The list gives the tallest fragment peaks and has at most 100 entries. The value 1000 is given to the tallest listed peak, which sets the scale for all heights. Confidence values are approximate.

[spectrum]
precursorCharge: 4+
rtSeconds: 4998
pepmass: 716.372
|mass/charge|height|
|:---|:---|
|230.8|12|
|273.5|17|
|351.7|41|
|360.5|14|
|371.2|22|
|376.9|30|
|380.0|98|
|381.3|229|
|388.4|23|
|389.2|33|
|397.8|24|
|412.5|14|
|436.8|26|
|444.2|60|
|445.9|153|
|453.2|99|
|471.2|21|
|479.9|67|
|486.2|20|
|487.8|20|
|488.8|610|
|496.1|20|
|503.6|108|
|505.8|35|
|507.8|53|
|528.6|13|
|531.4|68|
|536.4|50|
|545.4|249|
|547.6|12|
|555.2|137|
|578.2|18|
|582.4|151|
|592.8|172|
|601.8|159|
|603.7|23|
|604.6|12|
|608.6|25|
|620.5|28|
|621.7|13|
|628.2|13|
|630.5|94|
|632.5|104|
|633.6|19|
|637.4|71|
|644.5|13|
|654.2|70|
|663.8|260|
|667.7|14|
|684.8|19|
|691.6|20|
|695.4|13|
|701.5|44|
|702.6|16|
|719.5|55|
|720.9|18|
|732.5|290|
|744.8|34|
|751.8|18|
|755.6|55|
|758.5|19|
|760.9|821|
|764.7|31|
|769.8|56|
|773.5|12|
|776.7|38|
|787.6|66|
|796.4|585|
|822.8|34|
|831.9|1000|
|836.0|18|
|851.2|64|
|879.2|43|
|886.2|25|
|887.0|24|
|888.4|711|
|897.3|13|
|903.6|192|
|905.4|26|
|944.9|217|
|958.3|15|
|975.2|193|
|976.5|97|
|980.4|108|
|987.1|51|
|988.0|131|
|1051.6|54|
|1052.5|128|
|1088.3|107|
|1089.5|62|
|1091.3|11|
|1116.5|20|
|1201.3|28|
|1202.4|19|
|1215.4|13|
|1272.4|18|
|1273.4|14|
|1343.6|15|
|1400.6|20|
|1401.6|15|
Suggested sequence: (tmt)-SADESGQALLAAGHYASDEVREK(tmt), probability 0.98
Modifications: a TMT 6/10/11-plex tag on the N-terminus and a TMT 6/10/11-plex tag on K23
Formula: C116[13C]8H198N32[15N]2O43
Theoretical neutral mass: 2861.4561 Da
Intensity explained: 38%
Cleavages seen: 11 of 22
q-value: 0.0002
Protein: Spectrin alpha chain, non-erythrocytic 1 (SPTAN1, Q13813)
Protein positions: 419-441
Protein's organism: Homo sapiens
Neutral mass: 2861.459 Da
Residues whose order the peaks leave open: S1-A2, D3-E4, A12-H14, A16-K23
Identified fragments: {"388.4": "b2", "592.8": "y14³⁺", "601.8": "b10²⁺", "632.5": "b4", "633.6": "b4 13C", "663.8": "y9²⁺ or b12-H2O²⁺", "719.5": "b5", "769.8": "b14²⁺", "776.7": "b6", "796.4": "y12²⁺", "831.9": "y13²⁺", "851.2": "b15²⁺", "888.4": "y14²⁺", "944.9": "y15²⁺", "980.4": "y16²⁺"}

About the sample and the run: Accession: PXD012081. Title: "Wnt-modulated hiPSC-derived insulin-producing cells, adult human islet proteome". In terms of species, the sample is from Homo sapiens. Protease for the digest: trypsin. Spectra were acquired by CID fragmentation; the instrument was Orbitrap Fusion. Low-resolution MS/MS; allow 0.5 m/z on fragment masses.